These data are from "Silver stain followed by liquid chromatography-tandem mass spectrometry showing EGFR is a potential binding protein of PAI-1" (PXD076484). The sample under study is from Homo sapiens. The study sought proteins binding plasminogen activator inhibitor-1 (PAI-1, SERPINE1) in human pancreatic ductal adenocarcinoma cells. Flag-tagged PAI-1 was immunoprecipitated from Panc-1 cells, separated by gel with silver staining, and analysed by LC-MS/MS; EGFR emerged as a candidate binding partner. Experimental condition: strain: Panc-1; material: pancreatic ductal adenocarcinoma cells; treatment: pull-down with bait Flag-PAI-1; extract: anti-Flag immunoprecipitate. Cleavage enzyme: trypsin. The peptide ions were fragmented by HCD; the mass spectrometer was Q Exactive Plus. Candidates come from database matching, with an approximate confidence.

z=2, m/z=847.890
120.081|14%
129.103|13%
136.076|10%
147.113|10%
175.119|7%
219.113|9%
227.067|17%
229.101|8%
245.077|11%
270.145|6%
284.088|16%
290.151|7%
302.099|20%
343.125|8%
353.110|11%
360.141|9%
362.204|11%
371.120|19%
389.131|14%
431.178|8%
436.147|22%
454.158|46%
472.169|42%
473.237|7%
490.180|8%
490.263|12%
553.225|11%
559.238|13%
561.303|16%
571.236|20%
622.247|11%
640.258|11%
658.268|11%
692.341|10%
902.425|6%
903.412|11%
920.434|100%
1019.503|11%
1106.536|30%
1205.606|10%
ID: [Acetyl]-SDGSTVSVPMMAQTNK (90%)
Modified residues: acetylation on the N-terminus; Calculated monoisotopic mass: 1693.7651 Da; Matched intensity: 73%; Bond coverage: 12 of 15; Source protein: Plasminogen activator inhibitor 1 (SERPINE1, P05121); Protein positions: 215-230; Observed mass: 1693.765 Da; Residues the ladder does not order: S1-D2, P9-M10, T14-N15
Annotation: 920.43 -> y8, 472.17 -> b5-H2O, 1106.54 -> y10, 302.10 -> b3, 571.24 -> b6-H2O, 371.12 -> b4-H2O, 227.07 -> b2-H2O, 284.09 -> b3-H2O, 561.30 -> y5, 389.13 -> b4, 129.10 -> y1-H2O, 559.24 -> PMMAQ internal, 490.26 -> y4, 245.08 -> b2, 658.27 -> b7-H2O, 362.20 -> y3, 1019.50 -> y9, 903.41 -> y8-NH3, 692.34 -> y6, 1205.61 -> y11, 147.11 -> y1, 360.14 -> PMM internal, 431.18 -> PMMA internal, 490.18 -> b5, 229.10 -> PM internal, 473.24 -> y4-NH3, 902.43 -> y8-H2O